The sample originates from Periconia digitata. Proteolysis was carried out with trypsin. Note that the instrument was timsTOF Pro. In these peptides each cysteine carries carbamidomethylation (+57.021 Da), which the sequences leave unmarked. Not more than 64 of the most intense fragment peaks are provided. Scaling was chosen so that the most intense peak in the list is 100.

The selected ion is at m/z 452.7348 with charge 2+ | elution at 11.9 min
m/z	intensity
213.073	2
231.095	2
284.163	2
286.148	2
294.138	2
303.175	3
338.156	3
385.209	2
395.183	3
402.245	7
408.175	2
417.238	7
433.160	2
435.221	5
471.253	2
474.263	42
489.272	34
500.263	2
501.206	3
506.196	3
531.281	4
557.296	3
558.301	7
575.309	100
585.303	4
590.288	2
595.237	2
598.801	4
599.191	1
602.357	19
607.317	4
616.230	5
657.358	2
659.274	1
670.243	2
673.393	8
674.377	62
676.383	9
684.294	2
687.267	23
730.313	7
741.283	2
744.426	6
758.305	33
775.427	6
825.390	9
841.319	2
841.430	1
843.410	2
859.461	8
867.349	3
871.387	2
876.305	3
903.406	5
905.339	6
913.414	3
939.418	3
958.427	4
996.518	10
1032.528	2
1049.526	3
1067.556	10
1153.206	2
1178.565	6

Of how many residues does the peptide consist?
8 amino acid residues.

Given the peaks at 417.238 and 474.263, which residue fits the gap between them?
The peaks are 57.025 apart, matching glycine (G) with residue mass 57.021.

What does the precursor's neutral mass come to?
903.455 Da, the result of (m/z minus 1.00728) times 2.

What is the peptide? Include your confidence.
ETVTGLER
Confidence: high

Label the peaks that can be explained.
231.095: b2, 286.148: y2-H2O, 417.238: y3, 474.263: y4, 557.296: y5-H2O, 575.309: y5, 674.377: y6, 775.427: y7

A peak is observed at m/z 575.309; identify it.
That's y5 at m/z 575.309, in other words the last 5 residues (TGLER), charge 1+.